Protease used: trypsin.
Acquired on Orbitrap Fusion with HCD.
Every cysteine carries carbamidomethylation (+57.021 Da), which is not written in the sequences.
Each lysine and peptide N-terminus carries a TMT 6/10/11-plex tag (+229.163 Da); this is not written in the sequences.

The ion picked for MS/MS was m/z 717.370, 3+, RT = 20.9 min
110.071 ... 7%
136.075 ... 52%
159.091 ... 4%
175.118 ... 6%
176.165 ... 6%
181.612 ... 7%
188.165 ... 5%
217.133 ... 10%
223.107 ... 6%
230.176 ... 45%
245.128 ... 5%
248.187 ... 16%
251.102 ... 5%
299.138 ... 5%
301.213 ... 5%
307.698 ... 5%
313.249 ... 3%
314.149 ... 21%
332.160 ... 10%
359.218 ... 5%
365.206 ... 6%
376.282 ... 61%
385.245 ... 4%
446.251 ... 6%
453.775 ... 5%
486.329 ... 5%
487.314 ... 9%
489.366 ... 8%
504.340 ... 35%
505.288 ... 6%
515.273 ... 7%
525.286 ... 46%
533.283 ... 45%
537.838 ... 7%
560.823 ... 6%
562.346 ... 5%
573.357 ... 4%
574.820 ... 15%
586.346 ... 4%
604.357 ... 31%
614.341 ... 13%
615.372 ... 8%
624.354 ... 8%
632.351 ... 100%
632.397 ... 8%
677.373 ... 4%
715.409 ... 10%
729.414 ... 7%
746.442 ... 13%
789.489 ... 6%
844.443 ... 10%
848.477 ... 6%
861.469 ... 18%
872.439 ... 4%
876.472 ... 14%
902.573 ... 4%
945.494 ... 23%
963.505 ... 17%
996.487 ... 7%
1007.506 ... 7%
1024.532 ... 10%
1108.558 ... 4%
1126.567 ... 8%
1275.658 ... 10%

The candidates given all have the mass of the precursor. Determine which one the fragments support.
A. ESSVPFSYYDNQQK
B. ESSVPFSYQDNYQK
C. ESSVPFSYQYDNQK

Choose A, ESSVPFSYYDNQQK. Matched b and y ion counts: 13 for A, 10 for B and 10 for C.

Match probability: 0.99
Peak identities: 632.351 -> b4; 376.282 -> y1; 136.075 -> immonium Y; 533.283 -> b3; 504.340 -> y2; 604.357 -> a4; 945.494 -> b7-H2O; 861.469 -> y5; 963.505 -> b7; 876.472 -> b6; 614.341 -> b4-H2O; 746.442 -> y4; 1024.532 -> y6; 844.443 -> y5-NH3; 487.314 -> y2-NH3; 1126.567 -> b8; 615.372 -> y3-NH3; 632.397 -> y3; 515.273 -> b3-H2O; 1007.506 -> y6-NH3; 729.414 -> y4-NH3; 446.251 -> b2; 505.288 -> a3; 365.206 -> y4-NH3++; 848.477 -> a6; 486.329 -> y2-H2O; 359.218 -> b1; 1108.558 -> b8-H2O